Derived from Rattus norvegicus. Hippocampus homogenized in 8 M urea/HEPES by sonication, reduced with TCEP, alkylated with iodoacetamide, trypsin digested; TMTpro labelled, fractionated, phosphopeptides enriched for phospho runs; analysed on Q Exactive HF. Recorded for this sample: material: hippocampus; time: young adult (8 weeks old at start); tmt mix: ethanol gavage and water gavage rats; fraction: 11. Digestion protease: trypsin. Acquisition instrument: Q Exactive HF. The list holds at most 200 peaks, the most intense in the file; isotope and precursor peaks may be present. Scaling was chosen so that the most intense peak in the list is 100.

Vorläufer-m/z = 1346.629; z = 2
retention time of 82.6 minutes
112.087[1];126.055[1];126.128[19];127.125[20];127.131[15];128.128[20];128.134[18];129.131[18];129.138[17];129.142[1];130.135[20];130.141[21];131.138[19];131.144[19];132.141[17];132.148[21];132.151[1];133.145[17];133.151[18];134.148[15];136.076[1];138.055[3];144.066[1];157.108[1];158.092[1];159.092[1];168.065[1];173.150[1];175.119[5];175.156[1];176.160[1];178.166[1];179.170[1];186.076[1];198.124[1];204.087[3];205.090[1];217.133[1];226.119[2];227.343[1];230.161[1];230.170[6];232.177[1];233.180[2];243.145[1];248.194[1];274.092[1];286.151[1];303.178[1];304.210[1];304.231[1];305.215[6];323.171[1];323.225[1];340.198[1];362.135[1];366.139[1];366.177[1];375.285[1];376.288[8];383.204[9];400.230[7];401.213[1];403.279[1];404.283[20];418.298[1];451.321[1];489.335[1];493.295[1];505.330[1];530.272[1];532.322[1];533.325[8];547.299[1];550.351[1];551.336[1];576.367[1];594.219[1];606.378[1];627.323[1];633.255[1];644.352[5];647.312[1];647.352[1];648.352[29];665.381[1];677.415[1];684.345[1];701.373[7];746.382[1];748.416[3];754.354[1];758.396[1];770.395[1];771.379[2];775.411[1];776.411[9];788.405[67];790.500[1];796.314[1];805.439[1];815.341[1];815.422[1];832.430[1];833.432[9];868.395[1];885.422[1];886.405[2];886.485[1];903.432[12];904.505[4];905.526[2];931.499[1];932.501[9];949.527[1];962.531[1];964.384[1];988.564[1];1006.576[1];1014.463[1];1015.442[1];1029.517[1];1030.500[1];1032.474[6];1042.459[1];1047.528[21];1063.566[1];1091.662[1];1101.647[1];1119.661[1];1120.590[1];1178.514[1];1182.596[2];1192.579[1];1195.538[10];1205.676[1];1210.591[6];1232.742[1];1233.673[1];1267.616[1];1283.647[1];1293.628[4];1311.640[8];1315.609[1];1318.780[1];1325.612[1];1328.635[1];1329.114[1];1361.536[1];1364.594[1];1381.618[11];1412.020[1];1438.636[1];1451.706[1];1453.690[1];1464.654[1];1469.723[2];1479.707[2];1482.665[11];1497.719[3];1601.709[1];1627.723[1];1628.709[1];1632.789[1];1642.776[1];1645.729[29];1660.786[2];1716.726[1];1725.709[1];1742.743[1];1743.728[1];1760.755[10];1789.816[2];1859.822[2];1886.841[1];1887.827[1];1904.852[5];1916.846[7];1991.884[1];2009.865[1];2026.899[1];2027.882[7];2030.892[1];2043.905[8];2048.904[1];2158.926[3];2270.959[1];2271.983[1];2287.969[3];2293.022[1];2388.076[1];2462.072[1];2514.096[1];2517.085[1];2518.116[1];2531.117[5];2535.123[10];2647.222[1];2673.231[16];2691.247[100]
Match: (+304.21)-VEDQGVDYTWYEDSGPFPQR
Estimated confidence: firm, 99%
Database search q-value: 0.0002
Protein match: CD48 antigen (Cd48, P10252)
Position in protein: 153-172
Neutral mass: 2691.243 Da
Residues whose order the peaks leave open: none
Marked peaks:
112.087	imm. R-NH3
126.128	reporter ion
127.125	reporter ion
127.131	reporter ion
128.128	reporter ion
128.134	reporter ion
129.131	reporter ion
129.138	reporter ion
129.142	reporter ion
130.135	reporter ion
130.141	reporter ion
131.138	reporter ion
131.144	reporter ion
132.141	reporter ion
132.148	reporter ion
132.151	reporter ion
133.145	reporter ion
133.151	reporter ion
134.148	reporter ion
136.076	imm. Y
157.108	y1-H2O
158.092	y1-NH3
159.092	imm. W
175.119	y1
198.124	int PQ-CO
226.119	int PQ
286.151	y2-NH3
303.178	y2
305.215	cleaved tag
376.288	a1
383.204	y3-NH3
400.230	y3
404.283	b1
505.330	a2
530.272	y4-NH3
533.325	b2
547.299	y4
594.219	int WYED
627.323	y5-NH3
644.352	y5
648.352	b3
684.345	y6-NH3
701.373	y6
748.416	a4
758.396	b4-H2O
770.395	y7-H2O
771.379	y7-NH3
776.411	b4
788.405	y7
805.439	a5
815.422	b5-H2O
833.432	b5
885.422	y8-H2O
886.405	y8-NH3
903.432	y8
904.505	a6
932.501	b6
1014.463	y9-H2O
1015.442	y9-NH3
1029.517	b7-H2O
1030.500	b7-NH3
1032.474	y9
1047.528	b7
1178.514	y10-NH3
1182.596	a8
1192.579	b8-H2O
1195.538	y10
1210.591	b8
1283.647	a9
1293.628	b9-H2O
1311.640	b9
1364.594	y11-NH3
1381.618	y11
1464.654	y12-H2O
1469.723	a10
1479.707	b10-H2O
1482.665	y12
1497.719	b10
1627.723	y13-H2O
1632.789	a11
1642.776	b11-H2O
1645.729	y13
1660.786	b11
1742.743	y14-H2O
1743.728	y14-NH3
1760.755	y14
1789.816	b12
1859.822	y15
1886.841	b13-H2O
1904.852	b13
1916.846	y16
1991.884	b14
2026.899	y17-H2O
2027.882	y17-NH3
2030.892	b15-H2O
2048.904	b15
2270.959	y19-H2O
2293.022	b17
2518.116	b19